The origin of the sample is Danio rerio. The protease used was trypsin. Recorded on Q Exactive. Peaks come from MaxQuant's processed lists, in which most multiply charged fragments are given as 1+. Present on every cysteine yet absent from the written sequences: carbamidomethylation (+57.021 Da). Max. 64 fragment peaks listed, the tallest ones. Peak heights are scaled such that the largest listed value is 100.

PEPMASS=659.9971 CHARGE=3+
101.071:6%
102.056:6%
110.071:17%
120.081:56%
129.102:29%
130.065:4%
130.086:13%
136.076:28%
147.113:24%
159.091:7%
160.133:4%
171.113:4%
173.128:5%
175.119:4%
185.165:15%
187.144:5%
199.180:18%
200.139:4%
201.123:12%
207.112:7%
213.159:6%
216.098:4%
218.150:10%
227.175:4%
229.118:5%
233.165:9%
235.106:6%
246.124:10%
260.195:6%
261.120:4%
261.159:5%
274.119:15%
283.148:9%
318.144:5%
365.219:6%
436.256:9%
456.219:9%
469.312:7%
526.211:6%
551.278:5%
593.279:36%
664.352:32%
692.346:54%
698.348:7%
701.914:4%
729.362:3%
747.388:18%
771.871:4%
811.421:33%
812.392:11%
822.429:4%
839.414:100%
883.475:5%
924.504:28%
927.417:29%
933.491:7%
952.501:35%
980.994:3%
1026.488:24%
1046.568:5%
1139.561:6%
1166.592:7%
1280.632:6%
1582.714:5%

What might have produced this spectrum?
PSDRHVFIVDNFDAFAK, 99%

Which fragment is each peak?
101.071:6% [unassigned]
102.056:6% [unassigned]
110.071:17% [imm(H)]
120.081:56% [imm(F)]
129.102:29% [y1-H2O]
130.065:4% [unassigned]
130.086:13% [y1-NH3]
136.076:28% [unassigned]
147.113:24% [y1]
159.091:7% [unassigned]
160.133:4% [unassigned]
171.113:4% [unassigned]
173.128:5% [unassigned]
175.119:4% [unassigned]
185.165:15% [internal-IV-CO]
187.144:5% [unassigned]
199.180:18% [unassigned]
200.139:4% [y2-H2O]
201.123:12% [y2-NH3]
207.112:7% [unassigned]
213.159:6% [internal-IV]
216.098:4% [unassigned]
218.150:10% [y2]
227.175:4% [unassigned]
229.118:5% [unassigned]
233.165:9% [internal-FI-CO]
235.106:6% [unassigned]
246.124:10% [unassigned]
260.195:6% [unassigned]
261.120:4% [unassigned]
261.159:5% [internal-FI]
274.119:15% [unassigned]
283.148:9% [unassigned]
318.144:5% [unassigned]
365.219:6% [y3]
436.256:9% [y4]
456.219:9% [b4]
469.312:7% [unassigned]
526.211:6% [unassigned]
551.278:5% [y5]
593.279:36% [b5]
664.352:32% [a6]
692.346:54% [b6]
698.348:7% [y6]
701.914:4% [unassigned]
729.362:3% [unassigned]
747.388:18% [unassigned]
771.871:4% [b13++]
811.421:33% [a7]
812.392:11% [y7]
822.429:4% [unassigned]
839.414:100% [b7]
883.475:5% [unassigned]
924.504:28% [a8]
927.417:29% [y8]
933.491:7% [unassigned]
952.501:35% [b8]
980.994:3% [unassigned]
1026.488:24% [y9]
1046.568:5% [unassigned]
1139.561:6% [y10]
1166.592:7% [b10]
1280.632:6% [b11]
1582.714:5% [unassigned]

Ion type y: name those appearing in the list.
y1, y2, y3, y4, y5, y6, y7, y8, y9 and y10.